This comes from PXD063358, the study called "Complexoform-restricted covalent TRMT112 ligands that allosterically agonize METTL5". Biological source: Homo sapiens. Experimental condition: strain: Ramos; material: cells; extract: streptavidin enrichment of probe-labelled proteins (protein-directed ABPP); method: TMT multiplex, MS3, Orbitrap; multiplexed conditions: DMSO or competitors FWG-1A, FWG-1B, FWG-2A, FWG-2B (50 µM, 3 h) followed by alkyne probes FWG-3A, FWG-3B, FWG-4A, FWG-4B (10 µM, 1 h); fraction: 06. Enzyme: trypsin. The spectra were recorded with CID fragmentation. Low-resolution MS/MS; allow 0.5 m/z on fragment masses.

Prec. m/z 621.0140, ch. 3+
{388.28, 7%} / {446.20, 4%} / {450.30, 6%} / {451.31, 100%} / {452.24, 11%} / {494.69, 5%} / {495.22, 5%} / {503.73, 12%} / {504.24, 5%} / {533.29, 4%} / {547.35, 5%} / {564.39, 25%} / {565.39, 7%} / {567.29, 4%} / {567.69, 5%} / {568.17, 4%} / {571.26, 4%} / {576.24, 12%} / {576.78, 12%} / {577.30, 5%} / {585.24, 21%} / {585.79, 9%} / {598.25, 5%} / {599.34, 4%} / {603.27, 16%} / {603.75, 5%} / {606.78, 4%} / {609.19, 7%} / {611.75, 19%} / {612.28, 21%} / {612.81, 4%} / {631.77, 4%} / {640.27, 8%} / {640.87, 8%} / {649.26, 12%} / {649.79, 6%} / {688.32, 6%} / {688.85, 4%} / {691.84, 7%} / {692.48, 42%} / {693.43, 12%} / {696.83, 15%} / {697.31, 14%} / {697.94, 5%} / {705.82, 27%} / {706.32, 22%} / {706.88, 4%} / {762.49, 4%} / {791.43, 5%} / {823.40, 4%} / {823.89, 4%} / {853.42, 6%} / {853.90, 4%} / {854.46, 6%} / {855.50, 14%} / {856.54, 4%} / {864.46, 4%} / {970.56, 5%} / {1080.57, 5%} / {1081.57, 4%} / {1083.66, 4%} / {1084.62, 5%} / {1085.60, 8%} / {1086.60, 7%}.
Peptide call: SQNK[+304.2071]EDYAGLK[+304.2071] - confident, 99%
Modified residues: a TMTpro tag on K4 and a TMTpro tag on K11
Chemical formula: C69[13C]14H135N17[15N]4O26
Calculated mass: 1860.0238 Da
Precursor error: -2.0 ppm
Explained intensity: 57%
Protein match: Glutathione S-transferase omega-1 (GSTO1, P78417)
Order taken from the database: S1-K4, A8-G9
Explained peaks: 451.31 is y1+ | 564.39 is y2+ | 692.48 is y4+ | 855.50 is y5+ | 970.56 is y6+ | 762.49 is b4+ | 503.73 is b6++ | 585.24 is b7++ | 649.26 is b9++ | 705.82 is b10++ | 603.27 is y3-H2O+ | 576.24 is b7-H2O++ | 611.75 is b8-H2O++ | 640.27 is b9-H2O++ | 696.83 is b10-H2O++ | 452.24 is y1+ M+1 | 565.39 is y2+ M+1 | 693.43 is y4+ M+1 | 856.54 is y5+ M+1